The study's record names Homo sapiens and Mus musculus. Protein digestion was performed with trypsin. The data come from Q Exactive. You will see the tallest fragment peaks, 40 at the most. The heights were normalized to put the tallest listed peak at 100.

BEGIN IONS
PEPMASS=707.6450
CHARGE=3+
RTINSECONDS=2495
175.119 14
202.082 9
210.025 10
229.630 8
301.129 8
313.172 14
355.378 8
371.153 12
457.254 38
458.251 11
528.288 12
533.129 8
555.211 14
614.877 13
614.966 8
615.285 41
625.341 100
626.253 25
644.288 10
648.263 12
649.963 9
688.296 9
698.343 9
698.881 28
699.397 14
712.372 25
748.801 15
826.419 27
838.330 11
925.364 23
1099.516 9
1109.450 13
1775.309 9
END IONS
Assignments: y_1 (175.119) | NS internal (202.082) | y_6++ (313.172) | APDS internal (371.153) | y_4 (457.254) | y_5 (528.288) | b_6 (555.211) | y_6 (625.341) | b_7 (626.253) | b_14++ (648.263) | y_7 (712.372) | b_16++ (748.801) | y_8 (826.419) | b_9 (838.330) | b_10 (925.364) | y_11 (1099.516) | b_12 (1109.450)
Suggested sequence: TSGGDHAPDSPSGENSPAPQGR (0.99)
Chemical formula: C84H129N29O36; Theoretical neutral mass: 2119.9155 Da; Mass error: -1.1 ppm; Intensity explained: 65%; Cleavages seen: 12 of 21; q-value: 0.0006; Source protein: Structure-specific endonuclease subunit MUS81 (MUS81, Q96NY9); Location: 86-107; Organism: Homo sapiens; Order not fixed by the main ion series: T1-H6, P8-D9, G13-E14, P19-G21